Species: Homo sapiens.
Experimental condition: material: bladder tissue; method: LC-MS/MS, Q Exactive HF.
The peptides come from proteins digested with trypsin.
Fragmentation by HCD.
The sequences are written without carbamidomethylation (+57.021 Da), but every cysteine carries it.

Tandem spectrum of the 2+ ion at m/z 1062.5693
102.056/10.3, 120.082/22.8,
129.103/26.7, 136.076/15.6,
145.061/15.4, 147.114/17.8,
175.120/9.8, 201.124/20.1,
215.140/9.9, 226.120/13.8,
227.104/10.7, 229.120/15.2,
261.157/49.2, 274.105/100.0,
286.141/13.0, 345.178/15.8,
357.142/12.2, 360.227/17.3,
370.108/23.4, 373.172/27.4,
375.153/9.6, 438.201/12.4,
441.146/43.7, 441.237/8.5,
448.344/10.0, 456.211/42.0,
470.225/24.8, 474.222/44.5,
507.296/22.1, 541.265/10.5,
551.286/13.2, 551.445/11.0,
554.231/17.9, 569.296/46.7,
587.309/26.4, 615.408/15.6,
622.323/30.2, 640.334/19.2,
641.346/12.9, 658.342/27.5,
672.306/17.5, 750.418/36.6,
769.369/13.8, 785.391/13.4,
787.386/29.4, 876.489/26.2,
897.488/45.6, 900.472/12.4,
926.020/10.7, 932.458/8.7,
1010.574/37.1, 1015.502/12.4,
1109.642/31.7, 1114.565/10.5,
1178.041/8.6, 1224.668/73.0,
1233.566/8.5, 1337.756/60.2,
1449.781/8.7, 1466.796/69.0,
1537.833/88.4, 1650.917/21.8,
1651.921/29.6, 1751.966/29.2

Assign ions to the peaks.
{"y1 +K": 147.114, "y2 +N": 261.157, "y3 +V": 360.227, "y4 +F": 507.296, "y5 +D": 622.323, "y6 +K": 750.418, "y7 +F": 897.488, "y8 +I": 1010.574, "y9 +V": 1109.642, "y10 +D": 1224.668, "y11 +I": 1337.756, "y12 +E": 1466.796, "y13 +A": 1537.833, "y14 +L": 1650.917, "y15 +T": 1751.966, "y15^2+": 876.489, "y16^2+ +V": 926.020, "b2 +SG": 145.061, "b3 +E": 274.105, "b4 +V": 373.172, "b5 +T": 474.222, "b6 +L": 587.309, "b7 +A": 658.342, "b8 +E": 787.386, "b9 +I": 900.472, "b10 +D": 1015.502, "b11 +V": 1114.565, "y1-H2O": 129.103, "y12-NH3": 1449.781, "b5-H2O": 456.211, "b6-H2O": 569.296, "b7-H2O": 640.334, "b8-H2O": 769.369, "a4": 345.178, "internal VT": 201.124, "internal TL": 215.140, "internal EV": 229.120, "internal GEV": 286.141, "imm E": 102.056, "imm F": 120.082, "y14 M+1": 1651.921}

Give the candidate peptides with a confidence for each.
SGEVTLAEIDVIFKDFVNK - almost certain

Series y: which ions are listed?
y1, y2, y3, y4, y5, y6, y7, y8, y9, y10, y11, y12, y13, y14, y15 and y16.